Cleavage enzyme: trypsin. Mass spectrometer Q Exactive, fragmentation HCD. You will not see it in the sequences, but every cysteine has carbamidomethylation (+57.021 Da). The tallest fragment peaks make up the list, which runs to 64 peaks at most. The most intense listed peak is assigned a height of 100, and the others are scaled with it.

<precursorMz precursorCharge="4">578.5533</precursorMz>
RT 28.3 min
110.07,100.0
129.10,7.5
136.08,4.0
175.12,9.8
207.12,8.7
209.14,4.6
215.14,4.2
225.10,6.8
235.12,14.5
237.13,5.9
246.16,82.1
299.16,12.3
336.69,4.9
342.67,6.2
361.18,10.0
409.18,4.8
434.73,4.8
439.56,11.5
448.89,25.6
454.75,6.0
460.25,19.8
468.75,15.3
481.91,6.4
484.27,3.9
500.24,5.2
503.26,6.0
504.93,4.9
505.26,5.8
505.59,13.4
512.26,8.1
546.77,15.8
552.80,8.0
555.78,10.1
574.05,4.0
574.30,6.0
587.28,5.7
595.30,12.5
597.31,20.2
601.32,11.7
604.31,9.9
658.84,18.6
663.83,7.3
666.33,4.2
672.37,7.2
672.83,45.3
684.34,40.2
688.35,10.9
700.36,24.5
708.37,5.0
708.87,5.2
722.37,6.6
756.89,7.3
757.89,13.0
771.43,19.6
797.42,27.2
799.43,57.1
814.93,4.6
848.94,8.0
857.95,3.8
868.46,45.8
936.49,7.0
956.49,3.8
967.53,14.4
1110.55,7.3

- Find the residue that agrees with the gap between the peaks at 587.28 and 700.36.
  Peak-to-peak difference 113.08; matches leucine or isoleucine (L/I), residue mass 113.08.

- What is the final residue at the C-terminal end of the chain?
  Arginine (R).

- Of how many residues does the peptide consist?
  Residue count: 21.

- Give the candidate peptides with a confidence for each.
  LDRDSLVHSSPHVALSHVDAR
Confidence: 99%
Runners-up: nothing close

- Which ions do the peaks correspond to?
  - 175.12: y1 +R
- 246.16: y2 +A
- 361.18: y3 +D
- 460.25: y4 +V
- 597.31: y5 +H
- 299.16: y5^2
- 684.34: y6 +S
- 342.67: y6^2
- 797.42: y7 +L
- 868.46: y8 +A
- 434.73: y8^2
- 967.53: y9 +V
- 484.27: y9^2
- 552.80: y10^2 +H
- 601.32: y11^2 +P
- 688.35: y13^2 +SS
- 756.89: y14^2 +H
- 504.93: y14^3
- 500.24: b4
- 587.28: b5 +S
- 700.36: b6 +L
- 799.43: b7 +V
- 936.49: b8 +H
- 468.75: b8^2
- 512.26: b9^2 +S
- 1110.55: b10 +S
- 555.78: b10^2
- 604.31: b11^2 +P
- 672.83: b12^2 +H
- 448.89: b12^3
- 722.37: b13^2 +V
- 481.91: b13^3
- 757.89: b14^2 +A
- 505.59: b14^3
- 857.95: b16^2 +LS
- 666.33: y6-H2O
- 503.26: b9-H2O^2
- 546.77: b10-H2O^2
- 595.30: b11-H2O^2
- 663.83: b12-H2O^2
- 848.94: b16-H2O^2
- 672.37: a6
- 771.43: a7
- 574.05: parent-H2O^4
- 574.30: parent-NH3^4
- 207.12: int. PH-CO
- 209.14: int. VH-CO
- 225.10: int. HS
- 235.12: int. PH
- 237.13: int. VH
- 409.18: int. HSSP
- 110.07: immonium H
- 505.26: y14^3 iso1